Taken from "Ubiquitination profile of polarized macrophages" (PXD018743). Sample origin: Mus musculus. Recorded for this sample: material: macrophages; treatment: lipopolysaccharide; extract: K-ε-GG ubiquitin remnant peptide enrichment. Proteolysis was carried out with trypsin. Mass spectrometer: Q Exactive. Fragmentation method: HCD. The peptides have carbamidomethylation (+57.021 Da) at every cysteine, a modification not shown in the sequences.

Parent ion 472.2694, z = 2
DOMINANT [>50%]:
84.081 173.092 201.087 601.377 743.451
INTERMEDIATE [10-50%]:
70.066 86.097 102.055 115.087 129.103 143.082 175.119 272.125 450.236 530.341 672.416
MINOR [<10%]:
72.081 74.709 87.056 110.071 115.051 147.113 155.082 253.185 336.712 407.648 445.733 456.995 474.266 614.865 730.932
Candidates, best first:
- AEAAAK[+114.0429]IR, 99%
Chemical formula: C39H70N14O13 | Calculated mass: 942.5247 Da | Precursor error: -0.5 ppm | Intensity explained: 68% | Cleavages seen: 5 of 7 | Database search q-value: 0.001 | Source protein: AN1-type zinc finger protein 5 (Zfand5, O88878) | Location: 192-199 | Protein's organism: Mus musculus
Identified fragments:
175.12: y1
530.34: y3
601.38: y4
672.42: y5
336.71: y5++
743.45: y6
201.09: b2
272.13: b3
173.09: a2
115.09: internal AA-CO
143.08: internal AA
86.10: Imm-L/I
102.06: Imm-E